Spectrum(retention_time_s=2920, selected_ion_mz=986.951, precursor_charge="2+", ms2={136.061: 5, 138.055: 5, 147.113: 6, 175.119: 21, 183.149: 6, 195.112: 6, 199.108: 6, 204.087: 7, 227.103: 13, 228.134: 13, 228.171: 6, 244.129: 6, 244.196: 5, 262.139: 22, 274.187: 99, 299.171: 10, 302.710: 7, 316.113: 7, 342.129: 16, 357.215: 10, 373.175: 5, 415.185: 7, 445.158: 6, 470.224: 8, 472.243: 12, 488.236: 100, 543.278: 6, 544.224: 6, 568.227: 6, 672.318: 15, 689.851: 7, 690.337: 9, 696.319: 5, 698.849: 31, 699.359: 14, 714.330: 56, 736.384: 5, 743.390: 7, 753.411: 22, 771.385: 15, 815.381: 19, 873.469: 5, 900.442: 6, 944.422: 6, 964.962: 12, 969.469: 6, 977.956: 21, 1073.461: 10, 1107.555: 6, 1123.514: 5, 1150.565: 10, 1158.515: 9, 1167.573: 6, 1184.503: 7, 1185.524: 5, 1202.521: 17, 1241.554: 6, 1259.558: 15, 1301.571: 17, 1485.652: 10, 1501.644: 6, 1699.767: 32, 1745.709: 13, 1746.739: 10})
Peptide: KVEDAEVEEETPEPEDK [0.99]
Molecular formula: C82H129N19O37
Calculated mass: 1971.8797 Da
Cleavages seen: 13 of 16
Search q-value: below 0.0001
Protein: Equilibrative nucleoside transporter 3 (ent-2, Q93871)
Precursor neutral mass: 1971.887 Da
Annotated peaks:
m/z 488.236: y4
m/z 714.330: y6
m/z 262.139: y2
m/z 977.956: prec-H2O++
m/z 815.381: y7
m/z 1202.521: y10
m/z 1301.571: y11
m/z 342.129: PED internal
m/z 1259.558: b11
m/z 771.385: b7
m/z 672.318: b6
m/z 227.103: PE internal
m/z 1745.709: y15
m/z 472.243: b4
m/z 1485.652: b13
m/z 357.215: b3
m/z 1073.461: y9
m/z 1158.515: b10
m/z 470.224: y4-H2O
m/z 743.390: a7
m/z 1184.503: y10-H2O
m/z 316.113: EDA internal
m/z 415.185: VEDA internal
m/z 199.108: TP internal
m/z 244.129: y2-H2O
m/z 147.113: y1
m/z 228.171: b2
m/z 1501.644: y13
m/z 900.442: b8
m/z 1241.554: b11-H2O
m/z 568.227: PEPED internal
m/z 944.422: y8
m/z 445.158: EDAE internal
m/z 543.278: b5
m/z 696.319: y6-H2O
m/z 373.175: y3-H2O

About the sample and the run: The study's record names Caenorhabditis elegans and Homo sapiens. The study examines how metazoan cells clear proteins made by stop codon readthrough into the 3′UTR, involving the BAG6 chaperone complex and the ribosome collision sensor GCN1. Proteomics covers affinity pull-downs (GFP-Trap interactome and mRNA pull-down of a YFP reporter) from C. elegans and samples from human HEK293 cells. Protein digestion was performed with trypsin. The fragmentation method was HCD, and the measurements were made on Q Exactive HF.